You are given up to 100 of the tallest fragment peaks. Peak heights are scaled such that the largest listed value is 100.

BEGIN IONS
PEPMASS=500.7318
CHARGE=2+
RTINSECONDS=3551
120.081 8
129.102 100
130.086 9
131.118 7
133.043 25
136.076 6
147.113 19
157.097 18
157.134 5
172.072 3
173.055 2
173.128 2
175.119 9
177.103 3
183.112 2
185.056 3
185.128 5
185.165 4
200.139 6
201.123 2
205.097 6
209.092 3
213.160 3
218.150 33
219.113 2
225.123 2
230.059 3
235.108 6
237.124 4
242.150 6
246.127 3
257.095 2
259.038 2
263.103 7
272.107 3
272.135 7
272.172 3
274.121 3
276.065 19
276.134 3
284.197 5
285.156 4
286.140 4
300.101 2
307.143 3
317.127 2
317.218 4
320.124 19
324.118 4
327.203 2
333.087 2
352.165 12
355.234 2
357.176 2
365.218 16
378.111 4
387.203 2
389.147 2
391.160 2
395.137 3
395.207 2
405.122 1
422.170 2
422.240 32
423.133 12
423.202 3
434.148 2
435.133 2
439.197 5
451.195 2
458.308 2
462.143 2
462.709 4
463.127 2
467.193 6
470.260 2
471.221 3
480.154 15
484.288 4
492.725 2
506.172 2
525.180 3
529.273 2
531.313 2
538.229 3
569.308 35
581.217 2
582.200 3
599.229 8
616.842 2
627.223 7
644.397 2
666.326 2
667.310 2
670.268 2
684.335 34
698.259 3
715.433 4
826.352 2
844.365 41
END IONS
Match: (carb)-IC(cam)DFGFAK
How sure: 90%
Lower-ranked matches: (carb)-LC(cam)DFGFAK [10%]
I/L variants: identical fragment masses.
Monoisotopic mass: 999.4484 Da; Mass error: +0.6 ppm; Share of listed intensity explained: 70%; Cleavages seen: 7 of 7; Observed mass: 999.449 Da
Fragment annotation, taking the likeliest candidate: 129.102 a1; 844.365 y7; 569.308 y5; 684.335 y6; 218.150 y2; 422.240 y4; 133.043 immonium C(cam); 276.065 C(cam)D internal; 320.124 DFG internal; 147.113 y1; 157.097 b1; 365.218 y3; 480.154 C(cam)DFG internal; 423.133 C(cam)DF internal; 352.165 FGF internal; 130.086 y1-NH3; 120.081 immonium F; 263.103 DF internal; 467.193 DFGF internal; 205.097 FG internal; 200.139 y2-H2O; 235.108 DF-CO internal; 285.156 y5^2+; 276.134 GFA internal; 177.103 FG-CO internal; 423.202 FGFA internal; 826.352 y7-H2O; 201.123 y2-NH3; 666.326 y6-H2O; 317.127 b2; 219.113 FA internal; 667.310 y6-NH3

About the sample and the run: Derived from Homo sapiens. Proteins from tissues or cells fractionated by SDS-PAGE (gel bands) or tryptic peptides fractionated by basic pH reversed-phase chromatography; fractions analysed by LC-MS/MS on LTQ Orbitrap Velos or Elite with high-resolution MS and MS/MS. Sample conditions: clinical group: histologically normal; time: adult; material: monocytes; extract: basic reversed-phase peptide fractionation; method: basic reversed-phase fractionation, LTQ Orbitrap Elite; fraction: 27. Proteins were subjected to digestion with trypsin. Ion dissociation was performed by HCD.